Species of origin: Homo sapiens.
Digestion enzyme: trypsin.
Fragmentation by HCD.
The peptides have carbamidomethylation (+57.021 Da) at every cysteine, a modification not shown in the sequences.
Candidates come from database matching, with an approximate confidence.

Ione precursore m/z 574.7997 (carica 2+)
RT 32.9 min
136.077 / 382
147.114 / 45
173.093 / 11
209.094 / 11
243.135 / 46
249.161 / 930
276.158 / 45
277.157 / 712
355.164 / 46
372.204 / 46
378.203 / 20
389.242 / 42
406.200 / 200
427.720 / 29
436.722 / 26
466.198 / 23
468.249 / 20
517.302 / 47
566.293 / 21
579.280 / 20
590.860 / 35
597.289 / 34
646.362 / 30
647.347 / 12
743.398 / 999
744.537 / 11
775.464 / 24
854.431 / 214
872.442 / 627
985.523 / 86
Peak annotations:
743.398 → y6
249.161 → a2
277.157 → b2
872.442 → y7
136.077 → imm. Y
854.431 → y7-H2O
406.200 → b3
985.523 → y8
517.302 → y4
372.204 → y6++
243.135 → LQ[Deamidated] internal
355.164 → PEQ internal
276.158 → y2
147.114 → y1
389.242 → y3
597.289 → PEQIE internal
427.720 → y7-H2O++
436.722 → y7++
468.249 → PEQI internal
378.203 → a3
First choice: YLQ[Deamidated]PEQIEK - confident
PTMs: deamidation on Q3 | Calculated mass: 1147.5761 Da | Precursor error: +7.6 ppm | Cleavages seen: 7 of 8 | Organism: Homo sapiens